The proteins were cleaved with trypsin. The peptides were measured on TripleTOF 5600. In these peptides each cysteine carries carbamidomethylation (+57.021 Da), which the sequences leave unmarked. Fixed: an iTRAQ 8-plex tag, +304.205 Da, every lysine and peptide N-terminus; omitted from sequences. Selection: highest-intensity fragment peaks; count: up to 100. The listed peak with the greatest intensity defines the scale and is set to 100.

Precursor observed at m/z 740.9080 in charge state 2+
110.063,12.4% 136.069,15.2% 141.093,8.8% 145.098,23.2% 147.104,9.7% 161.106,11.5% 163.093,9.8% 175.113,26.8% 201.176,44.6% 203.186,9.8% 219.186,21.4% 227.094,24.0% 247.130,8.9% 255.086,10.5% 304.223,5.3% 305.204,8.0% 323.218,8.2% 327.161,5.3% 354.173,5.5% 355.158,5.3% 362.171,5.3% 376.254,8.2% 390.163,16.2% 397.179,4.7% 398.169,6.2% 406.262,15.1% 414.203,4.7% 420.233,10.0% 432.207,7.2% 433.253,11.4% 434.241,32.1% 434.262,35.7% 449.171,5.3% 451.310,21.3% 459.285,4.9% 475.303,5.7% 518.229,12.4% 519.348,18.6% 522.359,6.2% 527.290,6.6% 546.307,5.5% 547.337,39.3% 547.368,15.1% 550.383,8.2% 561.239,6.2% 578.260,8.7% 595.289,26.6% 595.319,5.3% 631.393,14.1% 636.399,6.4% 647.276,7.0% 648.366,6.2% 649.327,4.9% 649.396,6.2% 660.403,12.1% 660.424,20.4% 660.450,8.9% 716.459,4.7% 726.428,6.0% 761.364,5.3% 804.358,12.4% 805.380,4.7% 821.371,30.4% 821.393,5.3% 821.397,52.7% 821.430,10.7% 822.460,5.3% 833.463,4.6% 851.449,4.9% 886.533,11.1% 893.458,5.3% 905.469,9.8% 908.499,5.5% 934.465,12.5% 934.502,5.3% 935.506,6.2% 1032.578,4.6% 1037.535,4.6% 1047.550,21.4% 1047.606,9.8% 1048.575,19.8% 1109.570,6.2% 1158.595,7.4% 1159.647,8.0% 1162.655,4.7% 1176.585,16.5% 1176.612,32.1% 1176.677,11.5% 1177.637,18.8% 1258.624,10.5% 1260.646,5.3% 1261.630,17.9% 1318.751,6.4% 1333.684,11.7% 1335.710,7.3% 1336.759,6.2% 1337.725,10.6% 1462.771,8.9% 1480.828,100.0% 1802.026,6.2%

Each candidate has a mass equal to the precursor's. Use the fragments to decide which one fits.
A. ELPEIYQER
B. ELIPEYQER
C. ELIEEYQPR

B - ELIPEYQER. A count of matched b and y ions gives 7 for A, 9 for B and 6 for C.

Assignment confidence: almost certain, 99%
Assigned peaks:
m/z 406.262: a1
m/z 414.203: y3-18
m/z 434.262: b1
m/z 518.229: int(PEYQ)
m/z 519.348: a2
m/z 547.337: b2
m/z 578.260: y4-17
m/z 595.289: y4
m/z 660.424: b3
m/z 804.358: y6-17
m/z 821.371: y6
m/z 886.533: b5
m/z 934.465: y7
m/z 1047.550: y8
m/z 1159.647: b7-18
m/z 1177.637: b7